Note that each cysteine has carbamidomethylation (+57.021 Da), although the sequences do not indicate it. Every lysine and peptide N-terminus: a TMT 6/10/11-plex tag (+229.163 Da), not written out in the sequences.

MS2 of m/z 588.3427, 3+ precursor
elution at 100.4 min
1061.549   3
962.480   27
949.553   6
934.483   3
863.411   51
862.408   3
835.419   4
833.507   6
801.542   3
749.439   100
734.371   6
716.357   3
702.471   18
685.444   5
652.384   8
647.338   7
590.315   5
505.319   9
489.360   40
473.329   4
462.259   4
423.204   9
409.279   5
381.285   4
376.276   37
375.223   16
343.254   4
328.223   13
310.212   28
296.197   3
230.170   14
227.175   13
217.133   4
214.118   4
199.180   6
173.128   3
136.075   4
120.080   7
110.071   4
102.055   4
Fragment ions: y1+ +K = 376.276, y2+ +L = 489.360, y4+ +NV = 702.471, y5+ +V = 801.542, b2+ +TM = 462.259, b3+ +Q = 590.315, b4+ +G = 647.338, b5+ +S = 734.371, b6+ +E = 863.411, b7+ +V = 962.480, b8+ +V = 1061.549, y4-NH3+ = 685.444, b5-H2O+ = 716.357, a6+ = 835.419, a7+ = 934.483, internal VN = 214.118, Imm-E = 102.055, intact tag = 230.170
Interpretation: TMQGSEVVNVLK
How sure: confident
Modifications: only the fixed ones; Share of listed intensity explained: 48%; Residues the ladder does not order: T1-M2, N9-V10

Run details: Source organism: Felis catus. Experimental condition: material: kidney medulla. Digestion: trypsin. Which instrument? Orbitrap Fusion Lumos.